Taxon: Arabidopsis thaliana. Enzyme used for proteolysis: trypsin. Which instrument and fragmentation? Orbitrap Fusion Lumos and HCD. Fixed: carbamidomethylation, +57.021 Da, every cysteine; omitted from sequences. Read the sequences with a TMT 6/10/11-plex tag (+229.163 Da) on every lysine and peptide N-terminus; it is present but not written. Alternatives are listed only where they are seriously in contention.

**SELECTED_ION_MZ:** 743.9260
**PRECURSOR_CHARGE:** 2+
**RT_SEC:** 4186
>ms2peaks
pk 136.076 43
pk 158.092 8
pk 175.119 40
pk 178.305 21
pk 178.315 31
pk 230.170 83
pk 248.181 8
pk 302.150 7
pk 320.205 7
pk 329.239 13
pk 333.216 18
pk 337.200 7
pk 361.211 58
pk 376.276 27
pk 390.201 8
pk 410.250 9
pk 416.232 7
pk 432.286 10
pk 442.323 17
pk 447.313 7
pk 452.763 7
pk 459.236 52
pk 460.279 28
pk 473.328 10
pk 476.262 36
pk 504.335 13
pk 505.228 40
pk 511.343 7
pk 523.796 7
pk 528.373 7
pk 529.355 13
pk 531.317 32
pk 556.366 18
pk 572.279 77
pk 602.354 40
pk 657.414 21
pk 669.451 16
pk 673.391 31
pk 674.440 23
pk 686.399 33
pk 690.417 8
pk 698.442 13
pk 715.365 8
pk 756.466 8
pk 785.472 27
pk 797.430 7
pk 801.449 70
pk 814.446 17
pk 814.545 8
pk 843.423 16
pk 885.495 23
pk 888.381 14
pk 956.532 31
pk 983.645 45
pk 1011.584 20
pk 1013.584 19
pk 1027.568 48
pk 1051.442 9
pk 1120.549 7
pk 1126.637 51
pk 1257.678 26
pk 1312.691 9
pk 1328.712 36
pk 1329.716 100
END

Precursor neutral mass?
It comes to 1485.837 Da, via (m/z − 1.00728) × 2.

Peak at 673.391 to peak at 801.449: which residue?
Delta = 128.058; match: glutamine (Q) (residue mass 128.059).

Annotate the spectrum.
mz,ion
175.119,y1
476.262,y4
686.399,y6
885.495,y8
956.532,y9
1027.568,y10
1126.637,y11
361.211,b1
460.279,b2
531.317,b3
602.354,b4
673.391,b5
801.449,b6
1011.584,b8
158.092,y1-NH3
459.236,y4-NH3
797.430,y7-NH3
333.216,a1
432.286,a2
302.150,internal PGF
230.170,tag ion

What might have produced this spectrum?
MVAAAQPIPGFR
Confidence: 0.99
Likely co-fragmented peptide: CDPLVGLGAK (2+, m/z 744.44): y1 376.276, y2 447.313, y3 504.335, b2 505.228, y5 674.440, b4 715.365, y8 983.645